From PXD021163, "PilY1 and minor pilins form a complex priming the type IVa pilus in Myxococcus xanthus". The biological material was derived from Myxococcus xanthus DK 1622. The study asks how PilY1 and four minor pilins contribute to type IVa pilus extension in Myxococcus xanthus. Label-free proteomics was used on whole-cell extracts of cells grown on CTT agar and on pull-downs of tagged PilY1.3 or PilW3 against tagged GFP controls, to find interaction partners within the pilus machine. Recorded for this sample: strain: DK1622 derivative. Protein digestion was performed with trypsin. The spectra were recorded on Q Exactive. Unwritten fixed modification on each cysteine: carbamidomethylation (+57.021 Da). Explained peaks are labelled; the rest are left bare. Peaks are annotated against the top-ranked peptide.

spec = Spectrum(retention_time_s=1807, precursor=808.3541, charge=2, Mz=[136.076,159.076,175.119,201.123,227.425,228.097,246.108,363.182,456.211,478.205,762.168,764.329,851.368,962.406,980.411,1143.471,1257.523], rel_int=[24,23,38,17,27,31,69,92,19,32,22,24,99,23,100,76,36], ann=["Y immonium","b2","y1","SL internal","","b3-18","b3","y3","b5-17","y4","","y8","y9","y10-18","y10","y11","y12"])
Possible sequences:
- SASLNYESGTGADGMR	0.99
Mods: none | Formula: C64H102N20O27S | Theoretical neutral mass: 1614.6944 Da | Matched intensity: 93% | Protein: Peptidase MA-like domain-containing protein (MXAN_5875, Q1D011) | Taxon: Myxococcus xanthus | Neutral mass: 1614.694 Da